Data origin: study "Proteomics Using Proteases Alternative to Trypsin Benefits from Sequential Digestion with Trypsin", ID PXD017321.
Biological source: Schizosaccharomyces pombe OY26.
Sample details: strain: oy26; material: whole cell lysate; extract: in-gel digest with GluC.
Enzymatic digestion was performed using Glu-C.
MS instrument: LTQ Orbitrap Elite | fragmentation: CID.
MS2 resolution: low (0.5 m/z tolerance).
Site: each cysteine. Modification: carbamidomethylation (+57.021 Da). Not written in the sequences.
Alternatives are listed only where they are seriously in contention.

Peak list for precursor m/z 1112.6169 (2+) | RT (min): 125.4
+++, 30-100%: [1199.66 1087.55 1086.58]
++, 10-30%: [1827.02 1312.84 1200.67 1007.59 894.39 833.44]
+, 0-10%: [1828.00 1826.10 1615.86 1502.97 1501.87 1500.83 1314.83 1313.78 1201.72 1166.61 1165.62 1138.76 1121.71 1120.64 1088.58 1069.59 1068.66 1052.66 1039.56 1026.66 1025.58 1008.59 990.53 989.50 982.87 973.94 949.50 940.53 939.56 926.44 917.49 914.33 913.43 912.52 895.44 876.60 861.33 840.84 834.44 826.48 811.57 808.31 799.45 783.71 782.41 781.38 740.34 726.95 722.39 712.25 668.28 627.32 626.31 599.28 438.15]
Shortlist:
  IITAPLDGMILPGVTRDSILE, very high
Mods: none
Formula: C99H170N24O31S
Calculated mass: 2223.2185 Da
Precursor error: +0.4 ppm
Matched intensity: 68%
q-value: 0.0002
From protein: Branched-chain-amino-acid aminotransferase, mitochondrial (eca39, O14370)
Protein positions: 310-330
Species: Schizosaccharomyces pombe
Observed mass: 2223.219 Da
Stretches of unproven order: I1-A4, P5-L6, G13-V14, T15-E21
Assignments:
  722.39 y13++
  781.38 b8
  782.41 b8 M+1
  833.44 y7
  834.44 y7 M+1
  894.39 b9-H2O
  912.52 b9
  989.50 y9
  990.53 y9 M+1
  1007.59 b10-H2O
  1025.58 b10
  1026.66 b10 M+1
  1068.66 y10-H2O
  1086.58 y10
  1087.55 y10 M+1
  1120.64 b11-H2O
  1121.71 b11-H2O M+1
  1138.76 b11
  1199.66 y11
  1200.67 y11 M+1
  1312.84 y12
  1313.78 y12 M+1
  1500.83 y14
  1501.87 y14 M+1
  1615.86 y15
  1826.10 y17
  1827.02 y17 M+1